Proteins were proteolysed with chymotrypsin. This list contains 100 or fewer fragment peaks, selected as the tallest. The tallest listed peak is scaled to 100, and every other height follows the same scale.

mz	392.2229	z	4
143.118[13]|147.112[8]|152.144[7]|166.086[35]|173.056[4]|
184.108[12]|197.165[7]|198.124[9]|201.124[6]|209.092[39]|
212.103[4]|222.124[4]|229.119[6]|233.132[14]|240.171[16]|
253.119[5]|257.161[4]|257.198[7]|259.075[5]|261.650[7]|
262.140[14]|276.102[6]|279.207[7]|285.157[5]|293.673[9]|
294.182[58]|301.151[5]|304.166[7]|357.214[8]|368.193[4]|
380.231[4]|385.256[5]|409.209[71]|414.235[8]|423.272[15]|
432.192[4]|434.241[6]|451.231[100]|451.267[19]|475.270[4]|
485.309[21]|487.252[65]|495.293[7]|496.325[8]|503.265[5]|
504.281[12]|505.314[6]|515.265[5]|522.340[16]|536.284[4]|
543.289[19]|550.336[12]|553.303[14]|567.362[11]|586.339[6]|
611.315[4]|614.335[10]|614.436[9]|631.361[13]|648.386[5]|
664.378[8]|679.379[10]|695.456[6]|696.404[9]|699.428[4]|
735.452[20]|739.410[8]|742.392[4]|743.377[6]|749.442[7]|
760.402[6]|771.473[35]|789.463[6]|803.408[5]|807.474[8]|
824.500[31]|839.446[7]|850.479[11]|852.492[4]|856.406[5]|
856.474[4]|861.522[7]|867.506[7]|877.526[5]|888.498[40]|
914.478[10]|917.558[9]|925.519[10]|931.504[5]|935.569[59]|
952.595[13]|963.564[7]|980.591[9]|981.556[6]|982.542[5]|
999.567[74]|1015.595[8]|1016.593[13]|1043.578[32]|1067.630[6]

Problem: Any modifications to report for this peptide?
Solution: Yes (oxidation on M4).

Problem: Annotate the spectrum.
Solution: 166.086 y1, 240.171 b2-NH3, 257.198 b2, 261.650 y4++, 294.182 y2, 301.151 internal-KDG, 357.214 internal-LDK, 380.231 b6++, 385.256 b3, 409.209 y3, 414.235 internal-KDGL, 503.265 internal-KQM[Oxidation]V, 504.281 y4-H2O, 515.265 b4-NH3, 567.362 b5-CH4SO, 614.335 b5-NH3, 631.361 b5, 695.456 b6-CH4SO, 856.474 b7-H2O, 867.506 b8-CH4SO, 914.478 b8-NH3, 931.504 b8, 980.591 b9-CH4SO

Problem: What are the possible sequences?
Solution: KKQM[Oxidation]VKDGLLDKF (0.99)

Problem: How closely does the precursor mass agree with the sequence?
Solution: With a calculated m/z of 392.2235, the error comes to -1.4 ppm.

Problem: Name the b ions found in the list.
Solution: b2, b3, b5, b6 and b8.

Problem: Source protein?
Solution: Putative H/ACA ribonucleoprotein complex subunit 4 (dkc-1, O17919), residues 377 to 389.

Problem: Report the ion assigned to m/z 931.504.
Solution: m/z 931.504 represents b8, namely the first 8 residues (KKQMVKDG), charge 1+.